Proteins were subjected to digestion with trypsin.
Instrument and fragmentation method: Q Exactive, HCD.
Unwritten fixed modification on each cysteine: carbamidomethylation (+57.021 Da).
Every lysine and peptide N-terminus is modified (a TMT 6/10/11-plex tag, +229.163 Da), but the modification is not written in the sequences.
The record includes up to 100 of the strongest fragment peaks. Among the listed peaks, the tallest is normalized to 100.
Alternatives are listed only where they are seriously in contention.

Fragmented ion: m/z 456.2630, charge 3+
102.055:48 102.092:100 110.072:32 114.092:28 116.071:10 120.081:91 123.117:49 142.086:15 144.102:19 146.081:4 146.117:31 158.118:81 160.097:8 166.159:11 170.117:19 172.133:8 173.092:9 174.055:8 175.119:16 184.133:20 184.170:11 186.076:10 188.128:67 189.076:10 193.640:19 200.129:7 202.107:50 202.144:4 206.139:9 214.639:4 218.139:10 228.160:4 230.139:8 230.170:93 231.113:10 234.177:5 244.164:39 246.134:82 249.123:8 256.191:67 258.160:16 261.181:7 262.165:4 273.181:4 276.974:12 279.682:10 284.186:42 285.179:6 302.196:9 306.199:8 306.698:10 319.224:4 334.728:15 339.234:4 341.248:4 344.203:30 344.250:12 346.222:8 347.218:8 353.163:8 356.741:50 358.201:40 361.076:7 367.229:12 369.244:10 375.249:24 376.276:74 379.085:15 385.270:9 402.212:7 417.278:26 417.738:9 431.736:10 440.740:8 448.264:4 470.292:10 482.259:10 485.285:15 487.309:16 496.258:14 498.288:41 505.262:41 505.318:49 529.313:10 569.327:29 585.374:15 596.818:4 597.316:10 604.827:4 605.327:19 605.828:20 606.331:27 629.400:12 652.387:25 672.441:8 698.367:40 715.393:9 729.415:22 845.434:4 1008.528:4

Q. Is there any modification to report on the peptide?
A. Reportable modification: yes; deamidation on Q6.

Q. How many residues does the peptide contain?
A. Residue count: 7.

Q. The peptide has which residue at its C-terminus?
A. The residue is lysine (K).

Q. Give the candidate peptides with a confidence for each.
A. REAEFQ(+0.98)K - near certain, 98%

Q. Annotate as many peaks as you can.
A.
230.170  whole tag
120.081  immonium F
376.276  y1
505.318  y2
102.055  immonium E
498.288  b2-17
358.201  b4^2
698.367  b4-17
569.327  b3-17
652.387  y3
193.640  b1^2
258.160  b2^2
487.309  y2-18
496.258  b6^2
431.736  b5^2
715.393  b4
845.434  b5-17

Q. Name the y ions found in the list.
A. y1, y2 and y3.

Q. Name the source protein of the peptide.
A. Myosin-2 (Myh2, G3UW82), residues 1174 to 1180; the same sequence is also encoded elsewhere (other genes: 4).